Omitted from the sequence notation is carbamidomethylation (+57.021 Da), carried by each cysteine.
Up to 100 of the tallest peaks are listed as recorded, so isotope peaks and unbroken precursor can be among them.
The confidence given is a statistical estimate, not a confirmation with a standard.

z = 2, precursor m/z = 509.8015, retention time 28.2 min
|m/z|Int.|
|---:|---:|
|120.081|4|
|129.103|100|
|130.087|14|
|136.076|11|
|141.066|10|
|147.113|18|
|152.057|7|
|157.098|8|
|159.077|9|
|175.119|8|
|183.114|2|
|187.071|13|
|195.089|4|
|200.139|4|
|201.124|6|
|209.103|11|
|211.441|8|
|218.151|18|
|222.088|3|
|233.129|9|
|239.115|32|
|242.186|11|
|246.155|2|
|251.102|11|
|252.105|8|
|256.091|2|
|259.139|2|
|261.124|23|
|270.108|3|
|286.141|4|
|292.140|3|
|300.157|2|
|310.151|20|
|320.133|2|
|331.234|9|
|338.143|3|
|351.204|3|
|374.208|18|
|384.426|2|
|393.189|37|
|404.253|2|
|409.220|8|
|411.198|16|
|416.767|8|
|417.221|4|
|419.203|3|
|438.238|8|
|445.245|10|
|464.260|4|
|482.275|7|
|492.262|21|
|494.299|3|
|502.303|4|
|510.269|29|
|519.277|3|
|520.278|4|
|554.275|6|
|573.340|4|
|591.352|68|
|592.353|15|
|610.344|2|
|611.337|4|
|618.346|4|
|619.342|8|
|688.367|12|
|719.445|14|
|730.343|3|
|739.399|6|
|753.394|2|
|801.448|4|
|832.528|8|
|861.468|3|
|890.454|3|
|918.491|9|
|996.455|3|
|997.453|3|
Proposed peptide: ADLKPYIAK (prob. 0.99)
Molecular formula: C48H79N11O13
Calculated monoisotopic mass: 1017.5859 Da
Precursor error: +2.5 ppm
Protein's organism: Brucella abortus
Residues the ladder does not order: A1-D2
Assignments:
129.103,y(1)-H2O
130.087,y(1)-NH3
136.076,imm Y
147.113,y(1)
159.077,a(2)
187.071,b(2)
200.139,y(2)-H2O
201.124,y(2)-NH3
218.151,y(2)
300.157,b(3)
331.234,y(3)
374.208,internal PYI
416.767,y(7)++
445.245,internal PYIA
494.299,y(4)
502.303,internal LKPY
591.352,y(5)
592.353,y(5) isotope
688.367,b(6)
719.445,y(6)
801.448,b(7)
832.528,y(7)

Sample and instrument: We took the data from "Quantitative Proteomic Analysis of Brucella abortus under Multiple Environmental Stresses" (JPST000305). Derived from Brucella abortus. Experimental condition: strain: 104-M; material: cells. The digesting enzyme was trypsin. Note that the instrument was Q Exactive.